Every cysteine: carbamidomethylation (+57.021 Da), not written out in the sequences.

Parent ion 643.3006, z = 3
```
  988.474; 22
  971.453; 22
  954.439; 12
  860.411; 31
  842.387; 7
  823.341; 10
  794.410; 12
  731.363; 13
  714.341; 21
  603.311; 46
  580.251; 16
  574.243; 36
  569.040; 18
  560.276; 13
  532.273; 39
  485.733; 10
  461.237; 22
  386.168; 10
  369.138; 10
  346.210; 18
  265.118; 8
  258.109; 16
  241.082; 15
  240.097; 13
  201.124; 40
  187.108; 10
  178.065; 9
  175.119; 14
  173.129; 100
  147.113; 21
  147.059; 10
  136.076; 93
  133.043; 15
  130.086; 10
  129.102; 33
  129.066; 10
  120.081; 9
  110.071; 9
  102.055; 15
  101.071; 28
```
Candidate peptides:
  SLYTSSDSVQEQAADAQK (prob. 0.99)
Calculated monoisotopic mass: 1926.8807 Da; Precursor mass error: -0.4 ppm; Bonds covered: 9 of 17; From protein: Acetyl-CoA carboxylase, putative (Tb08.10K10.720, Q57YR7); Taxon: Trypanosoma brucei; Measured neutral mass: 1926.880 Da; Peptide ends: one end was not made by the enzyme; Stretches of unproven order: S1-L2, Y3-V9, A16-Q17
Explained peaks: 147.113 [y1], 346.210 [y3], 461.237 [y4], 532.273 [y5], 603.311 [y6], 731.363 [y7], 860.411 [y8], 988.474 [y9], 201.124 [b2], 129.102 [y1-H2O], 130.086 [y1-NH3], 714.341 [y7-NH3], 971.453 [y9-NH3], 485.733 [y9-H2O(2+)], 823.341 [b8-H2O], 173.129 [a2], 187.108 [int. SV], 240.097 [int. QE-H2O], 258.109 [int. QE], 265.118 [int. YT], 386.168 [int. QEQ], 101.071 [Q immonium], 102.055 [E immonium], 136.076 [Y immonium]

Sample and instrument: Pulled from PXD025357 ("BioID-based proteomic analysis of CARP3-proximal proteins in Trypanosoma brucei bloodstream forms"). The sample derives from Trypanosoma brucei. Sample details: material: cells; time: bloodstream form. Proteolysis was carried out with trypsin. MS instrument: Q Exactive. The software merged each recognised isotope cluster into one peak at charge 1.